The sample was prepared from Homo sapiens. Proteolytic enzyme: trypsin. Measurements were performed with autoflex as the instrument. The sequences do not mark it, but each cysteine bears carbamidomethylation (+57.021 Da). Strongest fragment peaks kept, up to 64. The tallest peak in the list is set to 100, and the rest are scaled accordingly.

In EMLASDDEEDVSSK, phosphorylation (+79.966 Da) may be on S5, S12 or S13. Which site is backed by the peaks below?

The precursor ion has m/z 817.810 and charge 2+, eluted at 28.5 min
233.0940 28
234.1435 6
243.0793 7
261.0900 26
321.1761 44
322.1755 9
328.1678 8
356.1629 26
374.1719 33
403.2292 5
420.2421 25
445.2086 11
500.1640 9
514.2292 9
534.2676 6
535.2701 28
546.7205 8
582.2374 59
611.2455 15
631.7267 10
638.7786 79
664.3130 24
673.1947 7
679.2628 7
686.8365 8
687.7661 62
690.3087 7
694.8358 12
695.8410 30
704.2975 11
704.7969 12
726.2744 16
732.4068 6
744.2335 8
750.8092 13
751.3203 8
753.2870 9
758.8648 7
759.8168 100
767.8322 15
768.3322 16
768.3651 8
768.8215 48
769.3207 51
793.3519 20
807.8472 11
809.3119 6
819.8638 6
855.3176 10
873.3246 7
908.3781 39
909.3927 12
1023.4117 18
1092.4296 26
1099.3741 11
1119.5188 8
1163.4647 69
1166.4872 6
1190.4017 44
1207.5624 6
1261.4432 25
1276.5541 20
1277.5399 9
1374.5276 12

y3 at 321.1761, y5 at 535.2701 and y8 at 908.3781 will fit S5 but will not fit S12. The site that agrees with y3 at 321.1761, y5 at 535.2701 and y8 at 908.3781 is S5 and not S13. The modified site is S5, giving EMLAS[+79.9663]DDEEDVSSK.

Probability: 0.99
Peak identities: 233.0940 (a2), 234.1435 (y2), 243.0793 (b2-18), 261.0900 (b2), 321.1761 (y3), 356.1629 (b3-18), 374.1719 (b3), 420.2421 (y4), 445.2086 (b4), 514.2292 (b5-98), 535.2701 (y5), 546.7205 (y10-98^2), 582.2374 (y11-98^2), 638.7786 (y12-98^2), 664.3130 (y6), 679.2628 (y12-17^2), 687.7661 (y12^2), 704.2975 (y13-98^2), 704.7969 (y13-98^2 iso1), 753.2870 (y13^2), 768.8215 (precursor-98^2), 769.3207 (precursor-98^2 iso1), 793.3519 (y7), 873.3246 (b8-98), 908.3781 (y8), 1023.4117 (y9), 1092.4296 (y10-98), 1163.4647 (y11-98), 1190.4017 (y10), 1261.4432 (y11), 1276.5541 (y12-98), 1374.5276 (y12)